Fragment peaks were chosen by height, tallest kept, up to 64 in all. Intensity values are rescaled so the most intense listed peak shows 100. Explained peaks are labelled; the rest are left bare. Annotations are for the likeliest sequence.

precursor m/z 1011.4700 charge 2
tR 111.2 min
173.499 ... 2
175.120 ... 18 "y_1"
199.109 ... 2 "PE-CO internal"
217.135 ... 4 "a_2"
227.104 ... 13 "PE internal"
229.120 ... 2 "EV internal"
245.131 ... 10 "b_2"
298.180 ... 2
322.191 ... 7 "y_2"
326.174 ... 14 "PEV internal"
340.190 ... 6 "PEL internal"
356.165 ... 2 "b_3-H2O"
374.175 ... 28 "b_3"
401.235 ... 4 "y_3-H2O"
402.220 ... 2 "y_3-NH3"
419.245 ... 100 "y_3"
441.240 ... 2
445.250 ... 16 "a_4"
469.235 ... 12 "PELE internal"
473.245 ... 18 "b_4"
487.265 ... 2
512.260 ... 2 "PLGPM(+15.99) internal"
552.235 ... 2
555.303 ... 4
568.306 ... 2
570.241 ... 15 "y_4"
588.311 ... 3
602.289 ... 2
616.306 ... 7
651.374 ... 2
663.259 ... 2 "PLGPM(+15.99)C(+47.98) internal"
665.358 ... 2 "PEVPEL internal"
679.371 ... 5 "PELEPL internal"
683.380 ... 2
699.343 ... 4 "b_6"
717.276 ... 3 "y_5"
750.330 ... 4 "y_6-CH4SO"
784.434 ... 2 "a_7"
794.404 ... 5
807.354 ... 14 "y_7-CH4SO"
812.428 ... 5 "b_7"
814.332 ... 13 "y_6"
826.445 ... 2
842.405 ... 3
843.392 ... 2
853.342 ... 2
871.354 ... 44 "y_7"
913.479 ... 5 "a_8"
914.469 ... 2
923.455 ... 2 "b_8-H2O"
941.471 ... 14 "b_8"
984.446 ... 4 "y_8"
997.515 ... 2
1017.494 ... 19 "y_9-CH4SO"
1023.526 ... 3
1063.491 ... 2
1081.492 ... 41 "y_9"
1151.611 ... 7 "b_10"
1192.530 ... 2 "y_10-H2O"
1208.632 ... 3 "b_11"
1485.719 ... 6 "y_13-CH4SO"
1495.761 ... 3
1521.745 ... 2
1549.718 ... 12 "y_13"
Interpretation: FPEVPELEPLGPM(+15.99)C(+47.98)PFR - 70%; alternatively FPEVPELEPLGP(+15.99)MC(+47.98)PFR - 20%
The peaks do not settle the modification site.

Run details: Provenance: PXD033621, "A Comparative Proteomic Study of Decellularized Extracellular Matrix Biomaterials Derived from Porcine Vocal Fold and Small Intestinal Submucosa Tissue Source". Material from Sus scrofa was analysed. Conditions of this sample: material: small intestinal submucosa; treatment: decellularized (commercial). The enzyme used for digestion was trypsin. The spectra were recorded on Orbitrap Fusion.